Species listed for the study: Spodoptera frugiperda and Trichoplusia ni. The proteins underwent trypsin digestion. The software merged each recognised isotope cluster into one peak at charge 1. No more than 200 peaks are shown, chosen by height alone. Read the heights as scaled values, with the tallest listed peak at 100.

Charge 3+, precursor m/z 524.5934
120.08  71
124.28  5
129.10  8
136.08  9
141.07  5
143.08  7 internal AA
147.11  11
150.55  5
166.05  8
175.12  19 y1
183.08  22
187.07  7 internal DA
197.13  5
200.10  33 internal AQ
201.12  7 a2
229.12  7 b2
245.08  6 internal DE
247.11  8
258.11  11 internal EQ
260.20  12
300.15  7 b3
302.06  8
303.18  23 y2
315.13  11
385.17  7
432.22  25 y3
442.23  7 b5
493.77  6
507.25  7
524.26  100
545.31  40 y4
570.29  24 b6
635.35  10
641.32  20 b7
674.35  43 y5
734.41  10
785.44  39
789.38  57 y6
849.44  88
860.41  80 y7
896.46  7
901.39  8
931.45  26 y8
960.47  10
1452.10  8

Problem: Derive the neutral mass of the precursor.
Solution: 1570.758 Da; that is (m/z − 1.00728) times 3.

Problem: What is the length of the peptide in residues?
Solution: 15 residues.

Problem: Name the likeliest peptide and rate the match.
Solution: LDAAAQAAADELEQR
Confidence: very strong, 99%
Alternatives: none found

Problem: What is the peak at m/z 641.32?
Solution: Ion b7 is the peak at m/z 641.32: the first 7 residues (LDAAAQA), charge 1+.

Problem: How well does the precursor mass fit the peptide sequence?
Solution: The m/z should be 524.5935 in theory, so the error is -0.2 ppm.

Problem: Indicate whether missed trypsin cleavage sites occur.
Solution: Count: 0.